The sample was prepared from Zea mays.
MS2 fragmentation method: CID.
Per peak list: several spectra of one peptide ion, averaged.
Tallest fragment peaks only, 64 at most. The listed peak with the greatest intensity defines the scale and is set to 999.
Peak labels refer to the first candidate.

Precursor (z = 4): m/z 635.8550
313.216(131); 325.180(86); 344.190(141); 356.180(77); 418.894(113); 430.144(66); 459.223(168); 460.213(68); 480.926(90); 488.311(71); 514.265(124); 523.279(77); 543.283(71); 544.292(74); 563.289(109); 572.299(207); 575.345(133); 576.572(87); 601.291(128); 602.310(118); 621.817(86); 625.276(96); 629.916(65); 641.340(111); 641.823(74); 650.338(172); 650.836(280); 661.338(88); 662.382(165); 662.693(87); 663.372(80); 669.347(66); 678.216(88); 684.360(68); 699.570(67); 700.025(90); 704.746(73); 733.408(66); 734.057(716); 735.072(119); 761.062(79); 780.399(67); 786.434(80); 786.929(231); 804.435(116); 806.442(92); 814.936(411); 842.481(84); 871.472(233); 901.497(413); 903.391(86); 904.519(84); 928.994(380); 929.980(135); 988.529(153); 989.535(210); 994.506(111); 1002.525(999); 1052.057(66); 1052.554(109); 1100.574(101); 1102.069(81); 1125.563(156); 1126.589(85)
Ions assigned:
ion	m/z
y19++	1002.525
y21+++	734.057
y9	901.497
y16++	814.936
y18++	928.994
y17++	871.472
PVFDI internal	572.299
PVFD internal	459.223
y6	662.382
y11	1125.563
y10	988.529
PVF internal	344.190
y5	575.345
y8	804.435
y11++	563.289
y20++ iso1	1052.554
y21++	1100.574
y16-NH3++	806.442
y15++	786.434
y4	488.311
y7	733.408
y20++	1052.057
Likeliest peptide: GLAVPVFDIGPLHVHSPAASSSLLR, confident
PTMs: none; Monoisotopic mass: 2539.3911 Da; Matched intensity: 54%; Cleavages seen: 15 of 24